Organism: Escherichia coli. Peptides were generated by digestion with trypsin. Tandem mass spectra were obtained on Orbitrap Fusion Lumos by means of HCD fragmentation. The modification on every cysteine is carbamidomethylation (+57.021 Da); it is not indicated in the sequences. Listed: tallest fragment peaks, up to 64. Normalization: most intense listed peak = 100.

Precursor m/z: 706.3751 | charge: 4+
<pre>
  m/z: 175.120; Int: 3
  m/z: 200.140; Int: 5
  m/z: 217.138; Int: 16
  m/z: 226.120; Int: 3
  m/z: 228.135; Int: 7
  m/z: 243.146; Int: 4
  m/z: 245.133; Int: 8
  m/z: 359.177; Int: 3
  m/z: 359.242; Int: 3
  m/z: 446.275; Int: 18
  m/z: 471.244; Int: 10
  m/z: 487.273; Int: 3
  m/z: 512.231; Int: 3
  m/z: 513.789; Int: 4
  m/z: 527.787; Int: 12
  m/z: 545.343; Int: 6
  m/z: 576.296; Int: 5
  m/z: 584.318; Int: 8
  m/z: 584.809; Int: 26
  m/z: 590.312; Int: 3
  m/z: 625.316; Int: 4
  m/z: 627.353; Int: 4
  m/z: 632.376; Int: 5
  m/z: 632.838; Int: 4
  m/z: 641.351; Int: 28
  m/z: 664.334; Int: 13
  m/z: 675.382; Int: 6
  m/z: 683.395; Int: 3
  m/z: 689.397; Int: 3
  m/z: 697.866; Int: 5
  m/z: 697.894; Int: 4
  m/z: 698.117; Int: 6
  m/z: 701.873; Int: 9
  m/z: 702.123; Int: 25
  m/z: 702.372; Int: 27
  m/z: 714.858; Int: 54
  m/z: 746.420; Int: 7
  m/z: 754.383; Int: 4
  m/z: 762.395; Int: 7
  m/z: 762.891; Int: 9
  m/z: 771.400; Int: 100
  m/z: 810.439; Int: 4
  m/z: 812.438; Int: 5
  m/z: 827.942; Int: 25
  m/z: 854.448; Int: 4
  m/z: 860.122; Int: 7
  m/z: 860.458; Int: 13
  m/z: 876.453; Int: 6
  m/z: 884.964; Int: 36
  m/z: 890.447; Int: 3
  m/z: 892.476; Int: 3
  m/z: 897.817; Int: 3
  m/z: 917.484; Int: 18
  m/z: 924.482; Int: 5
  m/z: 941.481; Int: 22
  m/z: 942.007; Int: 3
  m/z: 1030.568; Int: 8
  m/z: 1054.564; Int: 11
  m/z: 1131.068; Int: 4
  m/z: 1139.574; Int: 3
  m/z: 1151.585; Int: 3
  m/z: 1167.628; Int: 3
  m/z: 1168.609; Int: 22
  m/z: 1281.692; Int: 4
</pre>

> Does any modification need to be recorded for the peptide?
No modification to report.

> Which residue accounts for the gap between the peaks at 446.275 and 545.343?
The residue mass of valine (V) is 99.068, which matches the gap of 99.068.

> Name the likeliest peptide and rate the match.
MLNKPVEELNIITCHLGNGGSVSAIR - 0.99

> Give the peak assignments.
y(1) at 175.12 | int. LN-CO at 200.14 | a(2) at 217.14 | int. LN at 228.14 | int. NK at 243.15 | b(2) at 245.13 | b(3) at 359.18 | y(3) at 359.24 | y(4) at 446.28 | b(8)++ at 471.24 | b(4) at 487.27 | int. ITCH at 512.23 | b(9)++ at 527.79 | y(5) at 545.34 | b(10)-NH3++ at 576.30 | b(10)++ at 584.81 | y(17)+++ at 590.31 | y(6) at 632.38 | b(11)-NH3++ at 632.84 | b(11)++ at 641.35 | y(13)++ at 664.33 | b(6) at 683.40 | y(7) at 689.40 | b(12)++ at 697.89 | precursor-H2O++++ at 701.87 | precursor-NH3++++ at 702.12 | precursor-NH3++++ isotope at 702.37 | y(14)++ at 714.86 | y(8) at 746.42 | y(15)-H2O++ at 762.40 | y(15)-NH3++ at 762.89 | y(15)++ at 771.40 | b(7) at 812.44 | y(16)++ at 827.94 | y(24)+++ at 860.12 | y(9) at 860.46 | y(17)-NH3++ at 876.45 | y(17)++ at 884.96 | y(25)+++ at 897.82 | y(10) at 917.48 | b(8) at 941.48 | y(11) at 1030.57 | b(9) at 1054.56 | b(21)-NH3++ at 1131.07 | b(21)++ at 1139.57 | b(10)-NH3 at 1151.59 | y(12) at 1167.63 | b(10) at 1168.61 | b(11) at 1281.69